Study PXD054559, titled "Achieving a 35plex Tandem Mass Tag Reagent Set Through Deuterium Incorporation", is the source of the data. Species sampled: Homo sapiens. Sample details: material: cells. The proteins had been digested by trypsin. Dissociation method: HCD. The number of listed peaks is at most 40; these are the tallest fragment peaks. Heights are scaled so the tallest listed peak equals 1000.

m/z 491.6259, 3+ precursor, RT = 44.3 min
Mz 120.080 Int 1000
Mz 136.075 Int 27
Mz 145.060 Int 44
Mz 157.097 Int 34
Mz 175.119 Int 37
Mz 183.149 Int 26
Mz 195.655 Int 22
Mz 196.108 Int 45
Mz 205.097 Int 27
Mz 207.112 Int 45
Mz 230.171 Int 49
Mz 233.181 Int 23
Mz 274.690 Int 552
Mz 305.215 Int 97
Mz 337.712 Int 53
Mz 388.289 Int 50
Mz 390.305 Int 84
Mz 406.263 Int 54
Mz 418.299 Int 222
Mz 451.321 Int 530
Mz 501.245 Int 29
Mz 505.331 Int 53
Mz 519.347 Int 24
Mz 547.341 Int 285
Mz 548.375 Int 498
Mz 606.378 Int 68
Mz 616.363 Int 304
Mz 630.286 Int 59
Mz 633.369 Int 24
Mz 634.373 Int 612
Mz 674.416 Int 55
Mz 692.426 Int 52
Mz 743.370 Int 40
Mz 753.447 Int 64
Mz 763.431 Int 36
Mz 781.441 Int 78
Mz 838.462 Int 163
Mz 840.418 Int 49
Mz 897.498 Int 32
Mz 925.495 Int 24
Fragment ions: 451.32 = y1, 548.38 = y2, 274.69 = y2^2, 692.43 = y4, 418.30 = b1, 547.34 = b2, 634.37 = b3, 781.44 = b4, 838.46 = b5, 925.50 = b6, 674.42 = y4-H2O, 337.71 = y4-H2O^2, 616.36 = b3-H2O, 763.43 = b4-H2O, 390.31 = a1, 519.35 = a2, 606.38 = a3, 753.45 = a4, 897.50 = a6, 145.06 = int(GS), 205.10 = int(FG), 120.08 = F immonium, 305.22 = intact tag
Best candidate: [TMTpro]-IESFGSPK[TMTpro]
Match probability: 99%
Theoretical neutral mass: 1471.8532 Da | Precursor error: +1.8 ppm | Cleavages seen: 7 of 7 | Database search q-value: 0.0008 | Taxon: Homo sapiens | Precursor neutral mass: 1471.856 Da | Residues whose order the peaks leave open: none